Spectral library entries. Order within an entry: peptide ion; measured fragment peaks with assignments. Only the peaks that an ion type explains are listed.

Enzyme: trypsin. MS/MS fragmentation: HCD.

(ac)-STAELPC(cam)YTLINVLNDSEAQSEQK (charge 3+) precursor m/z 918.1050
129.10, 6 [y1-H2O];
136.08, 5 [Imm-Y];
147.11, 4 [y1];
173.09, 5 [TA internal];
201.09, 21 [AE internal];
213.09, 32 [b2-H2O];
216.10, 4 [QS internal];
231.10, 16 [b2];
243.13, 8 [EL internal];
258.09, 15 [PC(cam) internal];
258.14, 15 [y2-NH3];
274.14, 4 [a3];
275.17, 4 [y2];
284.12, 40 [b3-H2O];
302.13, 100 [b3];
413.17, 18 [b4-H2O];
421.16, 18 [PC(cam)Y internal];
431.18, 97 [b4];
442.27, 25 [TLIN internal];
491.25, 25 [y4];
522.20, 18 [PC(cam)YT internal];
544.26, 19 [b5];
619.30, 14 [y5];
635.28, 25 [PC(cam)YTL internal];
690.34, 22 [y6];
748.37, 30 [PC(cam)YTLI internal];
819.39, 6 [y7];
906.41, 23 [y8];
1021.45, 27 [y9];
1096.51, 5 [y19-NH3²⁺];
1105.03, 17 [y19²⁺];
1118.46, 5 [y10-NH3];
1135.49, 38 [y10];
1152.55, 12 [y20-H2O²⁺];
1161.56, 6 [y20²⁺];
1248.56, 47 [y11];
1347.62, 14 [y12];
1461.67, 39 [y13];
1574.76, 13 [y14]
Est. probability: 99%